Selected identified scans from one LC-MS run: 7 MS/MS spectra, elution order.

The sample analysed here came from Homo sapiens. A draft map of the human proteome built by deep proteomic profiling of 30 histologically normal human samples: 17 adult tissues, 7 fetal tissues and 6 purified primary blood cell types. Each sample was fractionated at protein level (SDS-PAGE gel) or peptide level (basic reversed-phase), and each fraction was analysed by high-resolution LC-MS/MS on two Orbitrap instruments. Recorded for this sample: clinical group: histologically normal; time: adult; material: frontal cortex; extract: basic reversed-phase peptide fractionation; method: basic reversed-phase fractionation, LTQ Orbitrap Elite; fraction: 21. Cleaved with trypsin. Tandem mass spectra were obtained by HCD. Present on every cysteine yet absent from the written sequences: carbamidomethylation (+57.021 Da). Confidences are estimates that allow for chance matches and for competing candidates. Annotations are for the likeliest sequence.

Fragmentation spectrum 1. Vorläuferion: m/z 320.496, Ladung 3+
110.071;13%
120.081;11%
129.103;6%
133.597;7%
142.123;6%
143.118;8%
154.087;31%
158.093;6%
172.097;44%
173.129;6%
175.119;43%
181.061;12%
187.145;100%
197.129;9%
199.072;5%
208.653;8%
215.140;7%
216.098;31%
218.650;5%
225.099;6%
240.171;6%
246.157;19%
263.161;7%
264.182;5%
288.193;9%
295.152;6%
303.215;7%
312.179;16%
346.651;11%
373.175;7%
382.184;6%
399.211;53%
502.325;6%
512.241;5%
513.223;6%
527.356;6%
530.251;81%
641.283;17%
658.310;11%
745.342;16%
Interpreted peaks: 175.119: y1 +R | 312.179: y2 +H | 399.211: y3 +S | 530.251: y4 +M | 658.310: y5 +Q | 745.342: y6 +S | 373.175: y6(2+) | 215.140: b2 +TL | 158.093: y1-NH3 | 295.152: y2-NH3 | 382.184: y3-NH3 | 512.241: y4-H2O | 513.223: y4-NH3 | 641.283: y5-NH3 | 197.129: b2-H2O | 187.145: a2 | 216.098: int. SQ | 225.099: int. SH | 110.071: H immonium
Best candidate: TLSQMSHR
ID confidence: almost certain, 99%
Elemental formula: C38H66N14O13S | Backbone bonds with an ion: 6 of 7

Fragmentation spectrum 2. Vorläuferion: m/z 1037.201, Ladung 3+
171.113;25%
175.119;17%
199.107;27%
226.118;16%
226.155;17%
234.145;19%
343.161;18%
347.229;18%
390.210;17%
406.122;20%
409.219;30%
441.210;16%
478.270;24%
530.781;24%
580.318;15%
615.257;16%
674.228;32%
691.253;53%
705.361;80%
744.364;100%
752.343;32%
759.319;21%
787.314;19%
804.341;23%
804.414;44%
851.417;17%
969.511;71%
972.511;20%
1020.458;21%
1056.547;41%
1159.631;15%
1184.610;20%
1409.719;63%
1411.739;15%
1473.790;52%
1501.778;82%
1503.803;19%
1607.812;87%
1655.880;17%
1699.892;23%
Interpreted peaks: 175.119: y1 +R | 390.210: y3 +QS | 744.364: y6 +PQE | 969.511: y8 +PK | 1056.547: y9 +S | 1184.610: y10 +Q | 1409.719: y12 +PQ | 705.361: y12(2+) | 1607.812: y14 +PT | 804.414: y14(2+) | 343.161: b4 | 1501.778: b16 | 1699.892: b18 +PT | 1473.790: a16 | 171.113: int. PT-CO | 199.107: int. PT | 226.118: int. PQ | 226.155: int. PK | 441.210: int. PQQS | 580.318: int. PRPTAG
Best candidate: GSPTPPGPRPTAGQTVPTPQQSPKPQEQSR isolated at M+1
ID confidence: highly likely, 90%
Elemental formula: C132H214N42O45 | Backbone bonds with an ion: 9 of 29

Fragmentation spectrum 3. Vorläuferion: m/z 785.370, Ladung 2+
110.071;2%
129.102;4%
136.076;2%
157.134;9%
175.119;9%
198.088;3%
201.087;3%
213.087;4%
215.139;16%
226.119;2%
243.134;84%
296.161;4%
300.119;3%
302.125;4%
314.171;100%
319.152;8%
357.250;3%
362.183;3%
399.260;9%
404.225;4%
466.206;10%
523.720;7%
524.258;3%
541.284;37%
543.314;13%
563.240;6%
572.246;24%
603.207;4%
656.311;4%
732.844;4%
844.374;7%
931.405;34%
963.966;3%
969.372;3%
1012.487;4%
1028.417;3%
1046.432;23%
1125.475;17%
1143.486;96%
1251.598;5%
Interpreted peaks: 175.119: y1 +R | 404.225: y3 +TQ | 541.284: y4 +H | 656.311: y5 +D | 844.374: y7 +GM | 931.405: y8 +S | 466.206: y8(2+) | 1046.432: y9 +N(+0.98) | 523.720: y9(2+) | 1143.486: y10 +P | 572.246: y10(2+) | 243.134: b2 +LE | 314.171: b3 +A | 524.258: y4-NH3 | 1028.417: y9-H2O | 1125.475: y10-H2O | 563.240: y10-H2O(2+) | 296.161: b3-H2O | 215.139: a2 | 201.087: int. EA | 213.087: int. PN(+0.98) | 300.119: int. PN(+0.98)S | 603.207: int. PN(+0.98)SGMD | 110.071: H immonium
Best candidate: LEAIPN(+0.98)SGMDHTQR
ID confidence: almost certain, 99%
Elemental formula: C64H104N20O24S | Backbone bonds with an ion: 10 of 13

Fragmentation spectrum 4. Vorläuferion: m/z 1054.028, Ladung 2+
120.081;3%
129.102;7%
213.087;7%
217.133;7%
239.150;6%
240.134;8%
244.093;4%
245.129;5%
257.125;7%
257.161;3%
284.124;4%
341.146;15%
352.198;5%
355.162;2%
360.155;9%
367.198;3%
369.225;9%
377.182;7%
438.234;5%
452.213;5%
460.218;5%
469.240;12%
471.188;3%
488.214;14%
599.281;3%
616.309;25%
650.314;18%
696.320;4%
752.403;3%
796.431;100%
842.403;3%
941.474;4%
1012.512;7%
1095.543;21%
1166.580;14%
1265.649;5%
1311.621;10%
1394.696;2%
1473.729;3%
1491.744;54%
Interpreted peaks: 369.225: y3 +PPR | 796.431: y8 | 1095.543: y11 +PSD | 1166.580: y12 +A | 1265.649: y13 +V | 1394.696: y14 +E | 1491.744: y15 +P | 245.129: b2 +FP | 360.155: b3 +D | 488.214: b4 +Q | 616.309: b5 +K | 842.403: b7 +PE | 941.474: b8 +V | 1012.512: b9 +A | 1311.621: b12 +PSD | 352.198: y3-NH3 | 1473.729: y15-H2O | 471.188: b4-NH3 | 599.281: b5-NH3 | 217.133: a2 | 460.218: a4 | 213.087: int. PD | 244.093: int. DQ | 257.161: int. QK | 341.146: int. PDQ | 367.198: int. TAPP | 469.240: int. PDQK | 120.081: F immonium
Best candidate: FPDQKPEVAPSDPGTTAPPR
ID confidence: almost certain, 99%
Elemental formula: C93H143N25O31 | Backbone bonds with an ion: 10 of 19

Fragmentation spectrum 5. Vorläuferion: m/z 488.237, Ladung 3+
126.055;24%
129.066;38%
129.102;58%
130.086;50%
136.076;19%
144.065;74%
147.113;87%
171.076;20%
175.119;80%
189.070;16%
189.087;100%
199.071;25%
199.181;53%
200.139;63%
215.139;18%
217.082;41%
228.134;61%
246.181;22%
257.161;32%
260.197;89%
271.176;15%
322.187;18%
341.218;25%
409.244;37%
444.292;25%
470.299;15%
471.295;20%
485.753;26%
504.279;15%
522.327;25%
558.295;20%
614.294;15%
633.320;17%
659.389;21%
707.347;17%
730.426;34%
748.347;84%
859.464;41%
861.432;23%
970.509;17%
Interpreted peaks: 147.113: y1 +K | 246.181: y2 +V | 409.244: y3 +Y | 522.327: y4 +I | 659.389: y5 +H | 730.426: y6 +A | 859.464: y7 +E | 558.295: y10(2+) +GAQ | 217.082: b2 +N(+0.98)T | 129.102: y1-H2O | 130.086: y1-NH3 | 485.753: y8-NH3(2+) | 199.071: b2-H2O | 189.087: a2 | 322.187: int. AHI | 136.076: Y immonium
Best candidate: N(+0.98)TMGAQEAHIYVK
ID confidence: almost certain, 99%
Elemental formula: C63H99N17O21S | Backbone bonds with an ion: 9 of 12

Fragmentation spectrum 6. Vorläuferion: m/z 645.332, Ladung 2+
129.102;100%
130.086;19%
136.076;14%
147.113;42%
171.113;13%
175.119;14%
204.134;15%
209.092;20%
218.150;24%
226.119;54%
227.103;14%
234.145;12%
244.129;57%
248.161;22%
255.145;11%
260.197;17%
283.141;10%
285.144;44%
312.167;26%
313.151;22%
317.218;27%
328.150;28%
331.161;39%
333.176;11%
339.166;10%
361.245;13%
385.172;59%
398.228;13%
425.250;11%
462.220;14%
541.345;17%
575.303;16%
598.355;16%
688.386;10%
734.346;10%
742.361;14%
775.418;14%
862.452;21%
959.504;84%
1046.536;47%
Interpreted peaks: 147.113: y1 +K | 218.150: y2 +A | 333.176: y3 +D | 462.220: y4 +E | 575.303: y5 +L | 688.386: y6 +L | 775.418: y7 +S | 862.452: y8 +S | 959.504: y9 +P | 1046.536: y10 +S | 244.129: b2 +DK | 331.161: b3 +S | 129.102: y1-H2O | 130.086: y1-NH3 | 226.119: b2-H2O | 227.103: b2-NH3 | 313.151: b3-H2O
Best candidate: DKSPSSLLEDAK
ID confidence: almost certain, 99%
Elemental formula: C54H92N14O22 | Backbone bonds with an ion: 10 of 11

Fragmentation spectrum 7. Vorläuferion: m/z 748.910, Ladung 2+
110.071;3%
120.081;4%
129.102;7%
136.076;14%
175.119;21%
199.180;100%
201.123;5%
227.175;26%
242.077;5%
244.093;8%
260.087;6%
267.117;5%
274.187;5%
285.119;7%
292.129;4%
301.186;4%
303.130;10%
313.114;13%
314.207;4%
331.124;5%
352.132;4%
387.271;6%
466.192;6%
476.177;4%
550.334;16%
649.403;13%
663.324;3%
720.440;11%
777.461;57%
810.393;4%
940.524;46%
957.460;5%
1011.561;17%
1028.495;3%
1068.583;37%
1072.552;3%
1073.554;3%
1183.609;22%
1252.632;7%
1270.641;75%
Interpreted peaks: 175.119: y1 +R | 274.187: y2 +V | 387.271: y3 +L | 550.334: y4 +Y | 649.403: y5 +V | 720.440: y6 +A | 777.461: y7 +G | 940.524: y8 +Y | 1011.561: y9 +A | 1068.583: y10 +G | 1183.609: y11 +N(+0.98) | 1270.641: y12 +S | 227.175: b2 +LI | 314.207: b3 +S | 1252.632: y12-H2O | 199.180: a2 | 201.123: int. IS | 242.077: int. SN(+0.98)G-H2O | 244.093: int. N(+0.98)GA | 260.087: int. SN(+0.98)G | 292.129: int. GAY | 331.124: int. SN(+0.98)GA | 136.076: Y immonium
Best candidate: LISN(+0.98)GAYGAVYLVR
ID confidence: almost certain, 99%
Elemental formula: C69H109N17O20 | Backbone bonds with an ion: 12 of 13